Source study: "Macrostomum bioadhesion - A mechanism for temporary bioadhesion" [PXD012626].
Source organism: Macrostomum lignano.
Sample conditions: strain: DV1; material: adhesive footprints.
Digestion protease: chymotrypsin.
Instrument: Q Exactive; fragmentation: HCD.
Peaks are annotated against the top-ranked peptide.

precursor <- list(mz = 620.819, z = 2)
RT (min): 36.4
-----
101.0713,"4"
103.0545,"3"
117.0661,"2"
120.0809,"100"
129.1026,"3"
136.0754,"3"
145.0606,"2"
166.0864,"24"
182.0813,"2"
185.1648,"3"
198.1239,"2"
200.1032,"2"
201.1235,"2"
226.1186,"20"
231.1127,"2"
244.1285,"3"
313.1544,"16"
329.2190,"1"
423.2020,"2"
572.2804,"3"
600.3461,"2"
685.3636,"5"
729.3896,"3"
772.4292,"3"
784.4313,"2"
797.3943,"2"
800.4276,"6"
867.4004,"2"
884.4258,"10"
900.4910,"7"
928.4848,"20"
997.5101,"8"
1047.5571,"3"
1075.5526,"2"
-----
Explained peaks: [(166.0864, "y1"), (313.1544, "y2"), (797.3943, "y6"), (884.4258, "y7"), (997.5101, "y8"), (145.0606, "b2"), (244.1285, "b3"), (600.3461, "b6"), (729.3896, "b7"), (800.4276, "b8"), (928.4848, "b9"), (1075.5526, "b10"), (423.2020, "y3-H2O"), (867.4004, "y7-NH3"), (226.1186, "b3-H2O"), (117.0661, "a2"), (772.4292, "a8"), (900.4910, "a9"), (1047.5571, "a10"), (200.1032, "int(AQ)"), (201.1235, "int(IS)"), (101.0713, "Imm-Q"), (120.0809, "Imm-F")]
Matches:
  GSVISREAQFF - high, 99%
PTMs: none; Molecular formula: C56H85N15O17; Calculated mass: 1239.6248 Da